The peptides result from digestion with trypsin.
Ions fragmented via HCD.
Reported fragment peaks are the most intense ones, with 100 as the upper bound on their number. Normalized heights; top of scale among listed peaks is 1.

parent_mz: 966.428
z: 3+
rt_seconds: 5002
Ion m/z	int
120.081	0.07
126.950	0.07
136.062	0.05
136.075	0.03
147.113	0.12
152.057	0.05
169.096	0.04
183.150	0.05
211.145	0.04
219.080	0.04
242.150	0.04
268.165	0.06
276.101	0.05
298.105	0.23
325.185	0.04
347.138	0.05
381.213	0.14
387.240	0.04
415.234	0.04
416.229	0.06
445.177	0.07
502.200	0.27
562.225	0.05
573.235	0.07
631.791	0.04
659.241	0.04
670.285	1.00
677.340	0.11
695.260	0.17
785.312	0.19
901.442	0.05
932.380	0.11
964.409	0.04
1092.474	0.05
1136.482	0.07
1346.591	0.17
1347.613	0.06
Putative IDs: {"GGGSSSFDPATQIGAM[Oxidation]APLGFFDPAGFC[Trioxidation]K": 0.40}
Fragment assignments:
- F immonium, 120.08
- y(1), 147.11
- int PA, 169.10
- int PL-CO, 183.15
- int PL, 211.15
- int AM[Oxidation], 219.08
- int QI, 242.15
- int PLG, 268.17
- int GAM[Oxidation], 276.10
- y(2), 298.11
- int GAM[Oxidation]A, 347.14
- int PLGF, 415.23
- y(3), 445.18
- y(4), 502.20
- b(7)-H2O, 562.23
- y(5), 573.24
- y(6), 670.29
- b(8), 695.26
- y(7), 785.31
- y(8), 932.38
- b(11), 964.41
- b(12), 1092.47
- y(10), 1136.48
- y(12), 1346.59